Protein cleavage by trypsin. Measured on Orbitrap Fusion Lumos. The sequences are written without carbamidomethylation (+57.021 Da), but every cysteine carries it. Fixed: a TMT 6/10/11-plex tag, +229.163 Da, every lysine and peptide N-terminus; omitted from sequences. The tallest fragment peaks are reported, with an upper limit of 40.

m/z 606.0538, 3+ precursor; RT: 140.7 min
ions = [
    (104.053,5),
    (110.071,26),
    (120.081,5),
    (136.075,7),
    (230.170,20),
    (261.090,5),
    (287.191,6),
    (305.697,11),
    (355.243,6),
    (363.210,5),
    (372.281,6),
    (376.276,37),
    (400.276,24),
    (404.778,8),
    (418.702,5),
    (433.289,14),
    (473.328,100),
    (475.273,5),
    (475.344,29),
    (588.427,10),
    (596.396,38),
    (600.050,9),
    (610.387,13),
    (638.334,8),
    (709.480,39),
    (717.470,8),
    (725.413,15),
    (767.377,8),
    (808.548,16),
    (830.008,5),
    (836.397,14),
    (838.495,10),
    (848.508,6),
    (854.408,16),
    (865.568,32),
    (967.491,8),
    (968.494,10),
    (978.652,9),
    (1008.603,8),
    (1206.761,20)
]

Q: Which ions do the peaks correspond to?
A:
376.276  y1 +K
473.328  y2 +P
610.387  y3 +H
305.697  y3²⁺
725.413  y4 +D
363.210  y4²⁺
838.495  y5 +L
1008.603  y7 +GL
287.191  b1 +G
400.276  b2 +I
596.396  b4 +PV
709.480  b5 +L
808.548  b6 +V
865.568  b7 +G
978.652  b8 +L
1206.761  b10 +LD
372.281  a2
600.050  precursor-H2O³⁺
110.071  imm H
230.170  intact tag

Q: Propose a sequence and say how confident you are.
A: GIPVLVGLLDHPK 0.99

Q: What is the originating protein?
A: Catenin delta 1 (CTNND1, A0ABI8A0H2), residues 409 to 421.

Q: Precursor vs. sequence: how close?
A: Expected m/z 606.0535; deviation +0.4 ppm.